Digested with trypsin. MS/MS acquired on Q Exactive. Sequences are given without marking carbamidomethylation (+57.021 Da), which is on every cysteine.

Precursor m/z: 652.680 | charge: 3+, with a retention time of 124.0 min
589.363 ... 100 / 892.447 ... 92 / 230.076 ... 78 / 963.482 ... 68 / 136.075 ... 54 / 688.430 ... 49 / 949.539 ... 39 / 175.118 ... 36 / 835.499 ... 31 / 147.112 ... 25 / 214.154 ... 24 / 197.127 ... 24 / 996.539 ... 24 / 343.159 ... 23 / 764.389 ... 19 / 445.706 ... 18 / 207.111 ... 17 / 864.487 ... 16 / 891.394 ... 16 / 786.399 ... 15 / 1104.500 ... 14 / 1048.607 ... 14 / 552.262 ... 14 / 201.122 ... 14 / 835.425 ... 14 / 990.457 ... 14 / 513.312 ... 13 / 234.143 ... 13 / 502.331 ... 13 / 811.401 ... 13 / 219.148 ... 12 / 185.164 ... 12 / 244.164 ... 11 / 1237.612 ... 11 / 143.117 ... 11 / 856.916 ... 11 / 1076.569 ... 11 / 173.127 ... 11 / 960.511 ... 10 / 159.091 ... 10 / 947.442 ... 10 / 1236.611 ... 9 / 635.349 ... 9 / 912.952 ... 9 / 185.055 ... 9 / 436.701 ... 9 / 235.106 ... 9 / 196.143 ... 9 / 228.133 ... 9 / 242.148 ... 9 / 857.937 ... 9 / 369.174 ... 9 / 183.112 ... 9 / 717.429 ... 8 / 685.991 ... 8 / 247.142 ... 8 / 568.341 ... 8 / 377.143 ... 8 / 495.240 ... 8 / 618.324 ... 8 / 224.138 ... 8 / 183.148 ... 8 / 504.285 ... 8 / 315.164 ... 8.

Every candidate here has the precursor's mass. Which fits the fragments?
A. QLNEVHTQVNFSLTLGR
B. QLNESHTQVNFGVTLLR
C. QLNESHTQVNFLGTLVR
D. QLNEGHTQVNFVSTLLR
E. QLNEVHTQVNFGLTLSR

It is D, QLNEGHTQVNFVSTLLR.

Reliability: 0.99
Fragment annotation: 589.363 = y5; 688.430 = y6; 949.539 = y8; 175.118 = y1; 835.499 = y7; 214.154 = a2; 445.706 = b8-H2O²⁺; 891.394 = b8-NH3; 1104.500 = b10-NH3; 1048.607 = y9; 552.262 = b10-H2O²⁺; 990.457 = b9-NH3; 502.331 = y4; 242.148 = b2; 857.937 = y15²⁺; 495.240 = b9-H2O²⁺; 224.138 = b2-H2O